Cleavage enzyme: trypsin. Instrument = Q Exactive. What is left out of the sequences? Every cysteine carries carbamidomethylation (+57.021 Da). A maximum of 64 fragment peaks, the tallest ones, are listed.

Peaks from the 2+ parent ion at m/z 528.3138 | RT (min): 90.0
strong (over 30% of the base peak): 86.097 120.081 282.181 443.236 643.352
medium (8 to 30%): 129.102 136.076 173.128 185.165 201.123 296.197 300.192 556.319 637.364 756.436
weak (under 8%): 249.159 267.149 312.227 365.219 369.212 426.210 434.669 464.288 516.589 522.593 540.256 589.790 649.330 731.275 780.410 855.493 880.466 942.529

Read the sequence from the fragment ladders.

The neutral mass is 1054.613 Da for the 2+ precursor at m/z 528.3138.

y series, read from the C-terminus, beginning at water plus a proton (19.018):
y? 443.236: +424.218 = a gap of unknown composition
y? 556.319: +113.083 = L/I
y? 643.352: +87.033 = S
y? 756.436: +113.084 = L/I
y? 942.529: +186.093 = a gap that could be W, or S + V
Remainder from the last y ion to MH+: 113.09 = L/I

b ions: N-terminus first, starting mass one proton (1.007):
b2 201.123: +200.116 = a gap that could be L/I + S, or T + V
b3 300.192: +99.069 = V

Across the two ladders, b 201.123 to the complement of y 942.529: 87.02 = S

That gives LSVLSL<424.218>; these steps do not settle the rest. Mass does not tell L from I, so L stands for either.

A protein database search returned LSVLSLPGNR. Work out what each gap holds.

Gap 424.218 -> PGNR (424.218)
Peptide mass: 1054.613 Da (calculated).

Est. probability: 0.99
Peak labels:
  86.097 L/I immonium
  173.128 a2
  201.123 b2
  282.181 b3-H2O
  300.192 b3
  426.210 y4-NH3
  443.236 y4
  556.319 y5
  643.352 y6
  756.436 y7
  942.529 y9